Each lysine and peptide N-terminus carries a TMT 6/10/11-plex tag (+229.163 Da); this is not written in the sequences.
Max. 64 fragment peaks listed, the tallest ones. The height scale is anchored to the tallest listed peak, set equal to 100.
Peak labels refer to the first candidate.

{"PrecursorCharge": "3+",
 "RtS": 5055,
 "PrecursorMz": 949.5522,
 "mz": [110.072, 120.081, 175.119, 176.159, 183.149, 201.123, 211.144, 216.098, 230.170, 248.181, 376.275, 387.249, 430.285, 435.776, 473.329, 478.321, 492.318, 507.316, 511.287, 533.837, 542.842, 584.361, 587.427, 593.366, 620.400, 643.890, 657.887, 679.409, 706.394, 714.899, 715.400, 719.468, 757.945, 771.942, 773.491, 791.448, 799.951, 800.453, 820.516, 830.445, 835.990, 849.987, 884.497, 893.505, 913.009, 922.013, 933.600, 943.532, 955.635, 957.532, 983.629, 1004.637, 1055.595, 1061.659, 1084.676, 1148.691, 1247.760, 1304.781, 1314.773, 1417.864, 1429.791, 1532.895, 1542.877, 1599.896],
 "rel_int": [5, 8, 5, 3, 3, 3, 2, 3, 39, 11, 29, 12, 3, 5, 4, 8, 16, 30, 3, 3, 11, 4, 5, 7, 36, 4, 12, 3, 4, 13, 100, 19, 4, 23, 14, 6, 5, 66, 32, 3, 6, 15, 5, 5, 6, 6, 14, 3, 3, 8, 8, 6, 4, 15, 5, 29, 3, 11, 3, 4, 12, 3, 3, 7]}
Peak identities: 183.15 -> PI-CO internal, 201.12 -> TV internal, 211.14 -> PI internal, 216.10 -> SGA internal, 230.17 -> intact tag, 376.28 -> y1, 387.25 -> b3++, 435.78 -> b4++, 492.32 -> b5++, 507.32 -> y2, 533.84 -> b6-H2O++, 542.84 -> b6++, 584.36 -> b7-H2O++, 587.43 -> b1, 593.37 -> b7++, 620.40 -> y3, 643.89 -> y11-H2O++, 657.89 -> b8++, 706.39 -> b9-H2O++, 715.40 -> b9++, 719.47 -> y4, 757.95 -> y13-H2O++, 771.94 -> b10++, 773.49 -> b3, 791.45 -> b11-H2O++, 800.45 -> b11++, 820.52 -> y5, 849.99 -> b12++, 884.50 -> b13-H2O++, 893.51 -> b13++, 913.01 -> b14-H2O++, 922.01 -> b14++, 933.60 -> y6, 955.64 -> a5, 957.53 -> b15++, 983.63 -> b5, 1004.64 -> y7, 1055.60 -> b17-H2O++, 1061.66 -> y8, 1084.68 -> b6, 1148.69 -> y9, 1247.76 -> y10, 1304.78 -> y11, 1314.77 -> b8, 1417.86 -> y12, 1429.79 -> b9, 1532.90 -> y13, 1542.88 -> b10, 1599.90 -> b11
Best hit: KGEPITTEDLGVSGALTVLMK
Assignment confidence: confident, 99%
PTMs: only the fixed ones | Precursor mass error: -3.4 ppm | Protein match: C-1-tetrahydrofolate synthase, cytoplasmic (MTHFD1, A0A9L0SVF2) | Location: 596-616 | Species: Equus caballus | Neutral mass: 2845.635 Da

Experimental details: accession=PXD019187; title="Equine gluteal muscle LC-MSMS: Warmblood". The biological material was derived from Equus caballus. Experimental condition: strain: Warmblood; material: gluteus medius muscle; mixed groups: myofibrillar myopathy and control horses in one TMT10 set; extract: RIPA buffer protein extract, tryptic peptides. Peptides were produced with trypsin as the protease. Acquired on Q Exactive HF.